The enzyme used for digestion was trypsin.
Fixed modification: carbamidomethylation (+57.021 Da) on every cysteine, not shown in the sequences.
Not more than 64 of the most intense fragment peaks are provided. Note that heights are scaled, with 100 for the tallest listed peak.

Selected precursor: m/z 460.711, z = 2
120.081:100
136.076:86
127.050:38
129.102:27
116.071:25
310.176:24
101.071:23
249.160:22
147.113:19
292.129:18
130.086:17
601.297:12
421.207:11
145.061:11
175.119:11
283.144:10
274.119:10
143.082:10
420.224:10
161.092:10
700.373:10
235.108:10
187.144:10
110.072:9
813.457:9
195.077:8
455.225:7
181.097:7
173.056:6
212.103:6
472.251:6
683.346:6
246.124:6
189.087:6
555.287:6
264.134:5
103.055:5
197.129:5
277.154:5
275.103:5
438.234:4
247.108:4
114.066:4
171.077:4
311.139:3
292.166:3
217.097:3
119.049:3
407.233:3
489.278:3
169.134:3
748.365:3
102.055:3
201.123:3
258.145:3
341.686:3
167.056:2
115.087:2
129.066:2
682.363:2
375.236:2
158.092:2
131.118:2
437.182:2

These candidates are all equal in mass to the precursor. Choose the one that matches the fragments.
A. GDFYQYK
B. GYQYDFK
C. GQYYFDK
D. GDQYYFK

A - GDFYQYK.

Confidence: near certain
Peak assignments:
m/z 147.113: y1+
m/z 310.176: y2+
m/z 438.234: y3+
m/z 601.297: y4+
m/z 748.365: y5+
m/z 173.056: b2+
m/z 129.102: y1-H2O+
m/z 130.086: y1-NH3+
m/z 292.166: y2-H2O+
m/z 420.224: y3-H2O+
m/z 421.207: y3-NH3+
m/z 145.061: a2+
m/z 292.129: a3+
m/z 283.144: int(FY-CO)
m/z 311.139: int(FY)
m/z 101.071: imm Q
m/z 120.081: imm F
m/z 136.076: imm Y